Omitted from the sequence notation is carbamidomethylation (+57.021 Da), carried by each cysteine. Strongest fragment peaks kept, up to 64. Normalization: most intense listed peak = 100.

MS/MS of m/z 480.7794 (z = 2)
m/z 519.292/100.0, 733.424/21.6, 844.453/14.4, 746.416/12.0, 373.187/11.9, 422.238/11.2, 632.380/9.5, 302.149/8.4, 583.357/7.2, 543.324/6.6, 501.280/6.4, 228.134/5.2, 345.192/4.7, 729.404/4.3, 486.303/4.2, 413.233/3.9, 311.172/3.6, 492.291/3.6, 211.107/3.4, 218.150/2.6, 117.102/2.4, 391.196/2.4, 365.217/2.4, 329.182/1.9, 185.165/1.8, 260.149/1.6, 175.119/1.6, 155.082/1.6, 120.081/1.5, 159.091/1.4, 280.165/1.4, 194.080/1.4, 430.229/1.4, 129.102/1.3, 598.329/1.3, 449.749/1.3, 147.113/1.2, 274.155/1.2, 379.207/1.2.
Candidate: VQTIPGFAK (confidence 99%)
PTMs: none
Calculated mass: 959.5440 Da
Matched intensity: 74%
Source protein: Mitochondrial phosphate carrier protein (PPAR00522_LOCUS16904, A0A7S0V9K2)
Residues: 176-184
Fragment ions:
y1 147.113
y2 218.150
y3 365.217
y4 422.238
y5 519.292
y5++ 260.149
y6 632.380
y7 733.424
b2 228.134
b3 329.182
y1-H2O 129.102
y8-NH3 844.453
b2-NH3 211.107
b3-H2O 311.172
internal PG 155.082
internal PGF 302.149
internal PGFA 373.187
F immonium 120.081

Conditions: The sample derives from Polytomella sp. SAG 198.80. The peptides result from digestion with trypsin. Note that the instrument was Q Exactive HF.